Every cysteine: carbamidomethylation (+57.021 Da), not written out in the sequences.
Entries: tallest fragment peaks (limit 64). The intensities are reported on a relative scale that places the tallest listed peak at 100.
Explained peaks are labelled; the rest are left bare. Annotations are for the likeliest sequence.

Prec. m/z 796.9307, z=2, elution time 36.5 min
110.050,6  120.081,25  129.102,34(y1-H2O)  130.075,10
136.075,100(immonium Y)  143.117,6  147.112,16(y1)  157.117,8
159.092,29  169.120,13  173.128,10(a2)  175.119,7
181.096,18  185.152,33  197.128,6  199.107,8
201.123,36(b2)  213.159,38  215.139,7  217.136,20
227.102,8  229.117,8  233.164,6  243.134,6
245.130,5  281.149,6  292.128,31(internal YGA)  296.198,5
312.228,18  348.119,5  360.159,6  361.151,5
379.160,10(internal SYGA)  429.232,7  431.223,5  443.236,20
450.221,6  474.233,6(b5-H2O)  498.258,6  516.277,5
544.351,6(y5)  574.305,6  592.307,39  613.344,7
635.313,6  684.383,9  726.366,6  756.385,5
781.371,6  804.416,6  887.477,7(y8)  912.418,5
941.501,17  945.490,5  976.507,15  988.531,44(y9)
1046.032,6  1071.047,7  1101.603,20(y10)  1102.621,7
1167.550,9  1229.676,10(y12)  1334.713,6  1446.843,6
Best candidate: LSYGAITDLDGIQVK (very high, 99%)
Calculated mass: 1591.8457 Da
Precursor mass error: +0.7 ppm
Matched intensity: 38%
Bond coverage: 7 of 14
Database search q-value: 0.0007
Neutral mass: 1591.847 Da
Order taken from the database: L1-S2, G4-A5, D8-D10, G11-V14

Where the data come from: The sample analysed here came from Musa AAB Group. Sample conditions: material: fruit pulp; extract: phenol extraction, ammonium acetate precipitation, tryptic digest. The digest was prepared with trypsin. Data acquired on Q Exactive.